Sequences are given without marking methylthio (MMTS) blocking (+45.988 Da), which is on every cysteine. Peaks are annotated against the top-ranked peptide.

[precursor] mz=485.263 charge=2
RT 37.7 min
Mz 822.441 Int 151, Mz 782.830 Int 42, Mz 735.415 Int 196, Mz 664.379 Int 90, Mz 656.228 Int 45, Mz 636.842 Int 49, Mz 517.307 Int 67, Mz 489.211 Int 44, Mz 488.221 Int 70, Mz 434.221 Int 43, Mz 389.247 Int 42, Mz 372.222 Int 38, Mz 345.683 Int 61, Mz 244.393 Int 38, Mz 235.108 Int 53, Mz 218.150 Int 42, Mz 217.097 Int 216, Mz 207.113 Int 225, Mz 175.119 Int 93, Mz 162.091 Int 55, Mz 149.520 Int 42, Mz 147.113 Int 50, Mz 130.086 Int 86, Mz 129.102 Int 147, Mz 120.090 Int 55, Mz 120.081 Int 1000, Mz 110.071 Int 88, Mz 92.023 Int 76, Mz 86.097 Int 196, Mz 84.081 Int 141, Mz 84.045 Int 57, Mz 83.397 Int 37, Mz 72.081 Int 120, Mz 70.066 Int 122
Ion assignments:
ion	m/z
y1 +R	175.119
y3 +TL	389.247
y4 +Q	517.307
y5 +F	664.379
y6 +A	735.415
y7 +S	822.441
b2 +FS	235.108
y3-17	372.222
b2-18	217.097
a2	207.113
imm(Q-17)	84.045
imm(L/I)	86.097
imm(F)	120.081
First choice: FSAFQTLR
Match confidence: firm, 99%
Chemical formula: C45H68N12O12; Monoisotopic mass: 968.5080 Da; Explained intensity: 63%; Backbone bonds with an ion: 6 of 7; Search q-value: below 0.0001; Precursor neutral mass: 968.511 Da

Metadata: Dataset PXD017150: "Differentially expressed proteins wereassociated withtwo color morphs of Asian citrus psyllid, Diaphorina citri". Sample organism: Diaphorina citri. Peptides were produced with trypsin as the protease. Instrument | Q Exactive.